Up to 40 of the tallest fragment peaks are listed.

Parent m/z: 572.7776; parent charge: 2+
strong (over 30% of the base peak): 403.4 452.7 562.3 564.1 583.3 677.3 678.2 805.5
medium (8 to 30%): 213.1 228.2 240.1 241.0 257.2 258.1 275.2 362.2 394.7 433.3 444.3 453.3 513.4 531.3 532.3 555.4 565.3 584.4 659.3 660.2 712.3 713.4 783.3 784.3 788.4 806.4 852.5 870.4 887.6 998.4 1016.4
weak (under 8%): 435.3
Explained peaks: a2 213.1, b2 241.0, y2-H2O 257.2, y2-NH3 258.1, y2 275.2, y3 362.2, y7++ 403.4, y4 433.3, y8++ 452.7, y5 562.3, precursor-H2O++ 564.1, b5 583.3, b5 isotope 584.4, y6-H2O 659.3, y6 677.3, y6 isotope 678.2, b6 712.3, b6 isotope 713.4, b7 783.3, b7 isotope 784.3, y7-NH3 788.4, y7 805.5, y7 isotope 806.4, b8 870.4, b9 998.4
Rank 1: (-17.03)-QEVKDEASQK
P(correct): 0.99
Modifications: cyclisation to pyroglutamate on the N-terminus
Calculated mass: 1143.5408 Da
Mass error: -0.1 ppm
Intensity explained: 78%
Observed mass: 1143.541 Da

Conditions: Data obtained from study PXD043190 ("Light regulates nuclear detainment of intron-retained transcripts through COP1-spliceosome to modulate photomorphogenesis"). Origin (species): Arabidopsis thaliana. Recorded for this sample: genotype: DCS6 overexpression (YFP tag); treatment: immunoprecipitation bait DCS6 (YFP tag). Peptides were produced with trypsin as the protease. Fragmentation: HCD; instrument: Orbitrap Fusion. MS2 resolution: low (0.5 m/z tolerance).